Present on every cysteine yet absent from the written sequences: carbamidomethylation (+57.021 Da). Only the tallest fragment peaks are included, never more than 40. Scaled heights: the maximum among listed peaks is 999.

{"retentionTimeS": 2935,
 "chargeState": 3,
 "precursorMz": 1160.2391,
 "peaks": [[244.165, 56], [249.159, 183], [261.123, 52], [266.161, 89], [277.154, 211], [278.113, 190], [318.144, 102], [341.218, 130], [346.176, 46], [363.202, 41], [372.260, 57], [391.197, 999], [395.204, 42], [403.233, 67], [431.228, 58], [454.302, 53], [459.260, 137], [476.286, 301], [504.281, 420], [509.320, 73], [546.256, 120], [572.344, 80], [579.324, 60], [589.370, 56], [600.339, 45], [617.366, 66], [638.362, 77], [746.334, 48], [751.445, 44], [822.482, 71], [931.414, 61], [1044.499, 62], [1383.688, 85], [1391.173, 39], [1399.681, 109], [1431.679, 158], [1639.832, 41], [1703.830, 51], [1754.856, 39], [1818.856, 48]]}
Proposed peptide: LYNIIPYGIDEAGQIDYEEM(+15.99)EALAIEHKPK (prob. 90%)
Mods: oxidation on M20
Chemical formula: C157H240N36O51S
Theoretical neutral mass: 3477.7014 Da
Cleavages seen: 12 of 29
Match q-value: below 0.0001
Protein: Serine hydroxymethyltransferase (glyA, B6EHX0)
Species: Aliivibrio salmonicida
Precursor neutral mass: 3477.695 Da
Ion assignments: 244.17 y2 | 372.26 y3 | 509.32 y4 | 638.36 y5 | 751.45 y6 | 822.48 y7 | 1703.83 y14 | 1818.86 y15 | 1431.68 y25(2+) | 277.15 b2 | 391.20 b3 | 504.28 b4 | 617.37 b5 | 403.23 y7-NH3(2+) | 1639.83 y14-CH4SO | 1754.86 y15-CH4SO | 1399.68 y25-CH4SO(2+) | 600.34 b5-NH3 | 249.16 a2 | 363.20 a3 | 476.29 a4 | 589.37 a5 | 261.12 int. PY | 266.16 int. HK | 278.11 int. YN | 318.14 int. PYG | 341.22 int. NII | 395.20 int. EHK | 431.23 int. IPYG | 546.26 int. PYGID

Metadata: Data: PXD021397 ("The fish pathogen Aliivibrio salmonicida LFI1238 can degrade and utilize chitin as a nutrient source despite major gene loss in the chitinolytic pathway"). Sample source (organism): Aliivibrio salmonicida LFI1238. Recorded for this sample: strain: LFI1238; medium: minimal medium with 1% beta-chitin as sole carbon source; time: mid-exponential phase. Digestion was done with trypsin. Tandem mass spectra were obtained on Q Exactive by means of HCD fragmentation.